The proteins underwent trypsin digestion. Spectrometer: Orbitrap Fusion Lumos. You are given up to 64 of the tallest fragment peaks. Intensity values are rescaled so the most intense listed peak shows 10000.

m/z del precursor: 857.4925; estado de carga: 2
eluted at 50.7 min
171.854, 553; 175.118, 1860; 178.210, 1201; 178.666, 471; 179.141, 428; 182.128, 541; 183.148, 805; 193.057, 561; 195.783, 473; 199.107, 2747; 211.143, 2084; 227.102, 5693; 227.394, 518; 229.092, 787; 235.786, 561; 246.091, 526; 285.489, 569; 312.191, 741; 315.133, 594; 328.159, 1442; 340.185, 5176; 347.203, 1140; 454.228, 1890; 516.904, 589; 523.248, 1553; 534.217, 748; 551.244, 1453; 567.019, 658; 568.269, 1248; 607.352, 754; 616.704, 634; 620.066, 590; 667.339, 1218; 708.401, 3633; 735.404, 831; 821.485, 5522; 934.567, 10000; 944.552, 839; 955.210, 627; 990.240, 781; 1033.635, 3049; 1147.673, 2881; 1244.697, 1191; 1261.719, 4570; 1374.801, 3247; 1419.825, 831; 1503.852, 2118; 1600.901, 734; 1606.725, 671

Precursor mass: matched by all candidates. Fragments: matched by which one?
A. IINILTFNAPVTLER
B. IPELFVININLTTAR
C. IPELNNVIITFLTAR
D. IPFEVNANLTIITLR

The answer is C.

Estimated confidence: 99%
Marked peaks: y8 = 934.57, int. PE = 227.10, y7 = 821.49, b3 = 340.19, y11 = 1261.72, y6 = 708.40, y12 = 1374.80, y9 = 1033.64, y10 = 1147.67, int. PE-28 = 199.11, y13 = 1503.85, b2 = 211.14, int. PELN = 454.23, y1 = 175.12, int. NNV = 328.16, int. PELNN = 568.27, int. PELNNV = 667.34, y11-17 = 1244.70, y3 = 347.20, a2 = 183.15, int. NN = 229.09, y5 = 607.35, a3 = 312.19, y14 = 1600.90